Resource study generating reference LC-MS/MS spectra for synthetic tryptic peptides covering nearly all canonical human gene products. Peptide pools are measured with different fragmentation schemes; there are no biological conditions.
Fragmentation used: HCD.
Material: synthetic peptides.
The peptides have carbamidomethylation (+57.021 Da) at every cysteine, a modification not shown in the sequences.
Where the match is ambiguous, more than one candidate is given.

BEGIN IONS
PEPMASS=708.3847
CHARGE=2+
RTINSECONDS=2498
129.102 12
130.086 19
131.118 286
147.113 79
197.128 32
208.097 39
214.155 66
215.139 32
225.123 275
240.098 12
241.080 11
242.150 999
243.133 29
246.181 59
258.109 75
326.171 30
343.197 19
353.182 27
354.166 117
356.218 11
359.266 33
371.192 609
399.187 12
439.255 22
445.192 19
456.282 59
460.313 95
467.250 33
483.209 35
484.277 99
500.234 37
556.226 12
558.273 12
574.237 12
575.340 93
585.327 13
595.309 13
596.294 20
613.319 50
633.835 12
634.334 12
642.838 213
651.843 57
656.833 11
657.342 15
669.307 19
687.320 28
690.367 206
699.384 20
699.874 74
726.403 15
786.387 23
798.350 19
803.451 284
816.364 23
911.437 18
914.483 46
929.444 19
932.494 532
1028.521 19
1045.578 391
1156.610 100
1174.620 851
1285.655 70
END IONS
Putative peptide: LQEIELDDTLVK, 99%
Modifications: none; Calculated monoisotopic mass: 1414.7555 Da; Precursor error: -0.5 ppm; Explained intensity: 90%; Backbone bonds with an ion: 11 of 11; Observed mass: 1414.755 Da; Order not shown by the fragments: none
Marked peaks: y1-H2O at 129.102, y1-NH3 at 130.086, y1 at 147.113, int(TL-H2O) at 197.128, a2 at 214.155, int(TL) at 215.139, b2-NH3 at 225.123, int(QE-H2O) at 240.098, b2 at 242.150, int(EI) at 243.133, y2 at 246.181, int(QE) at 258.109, a3 at 343.197, b3-H2O at 353.182, b3-NH3 at 354.166, int(IEL) at 356.218, y3 at 359.266, b3 at 371.192, int(LDDT) at 445.192, a4 at 456.282, y4 at 460.313, b4-NH3 at 467.250, b4 at 484.277, int(QEIE) at 500.234, y5 at 575.340, a5 at 585.327, b5-H2O at 595.309, b5-NH3 at 596.294, b5 at 613.319, y11-H2O++ at 642.838, y11++ at 651.843, y6 at 690.367, precursor-H2O++ at 699.384, precursor-NH3++ at 699.874, b6 at 726.403, y7 at 803.451, y8-H2O at 914.483, y8 at 932.494, y9 at 1045.578, y10-H2O at 1156.610, y10 at 1174.620, y11-NH3 at 1285.655